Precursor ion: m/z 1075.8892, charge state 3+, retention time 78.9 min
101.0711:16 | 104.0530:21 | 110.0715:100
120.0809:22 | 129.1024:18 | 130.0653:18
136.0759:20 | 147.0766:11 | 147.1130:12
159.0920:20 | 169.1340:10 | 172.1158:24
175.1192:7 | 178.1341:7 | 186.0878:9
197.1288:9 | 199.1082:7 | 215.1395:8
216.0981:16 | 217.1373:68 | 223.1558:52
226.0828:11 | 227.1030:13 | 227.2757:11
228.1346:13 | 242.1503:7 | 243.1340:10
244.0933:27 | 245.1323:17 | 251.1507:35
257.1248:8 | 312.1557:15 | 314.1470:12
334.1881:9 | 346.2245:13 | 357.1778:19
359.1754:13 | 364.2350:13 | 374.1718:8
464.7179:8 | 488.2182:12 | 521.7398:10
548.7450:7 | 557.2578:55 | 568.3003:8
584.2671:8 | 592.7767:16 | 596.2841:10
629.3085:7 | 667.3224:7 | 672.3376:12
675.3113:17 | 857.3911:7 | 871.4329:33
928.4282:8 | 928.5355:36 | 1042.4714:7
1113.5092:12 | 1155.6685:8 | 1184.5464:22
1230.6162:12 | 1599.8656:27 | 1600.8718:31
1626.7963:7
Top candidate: HQTYVNNANAALESLPEFANLPVEELITK
Assignment confidence: probable
Close rivals: none
Chemical formula: C144H225N37O47; Monoisotopic mass: 3224.6354 Da; Explained intensity: 45%; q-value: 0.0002; Termini: one end was not made by the enzyme
Fragment assignments:
m/z 101.0711: Q immonium
m/z 110.0715: H immonium
m/z 120.0809: F immonium
m/z 129.1024: y1-H2O
m/z 136.0759: Y immonium
m/z 147.1130: y1
m/z 257.1248: int ANA
m/z 374.1718: int PEF
m/z 464.7179: b8²⁺
m/z 521.7398: b9²⁺
m/z 548.7450: b10-NH3²⁺
m/z 557.2578: b10²⁺
m/z 568.3003: int PVEEL
m/z 584.2671: b11-NH3²⁺
m/z 592.7767: b11²⁺
m/z 629.3085: b5
m/z 672.3376: int PEFANL
m/z 857.3911: b7
m/z 928.4282: b8
m/z 928.5355: y8
m/z 1042.4714: b9
m/z 1113.5092: b10
m/z 1155.6685: y10
m/z 1184.5464: b11
m/z 1599.8656: y14
m/z 1600.8718: y14+i
m/z 1626.7963: b15

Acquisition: For digestion, trypsin was used. Ions fragmented via HCD.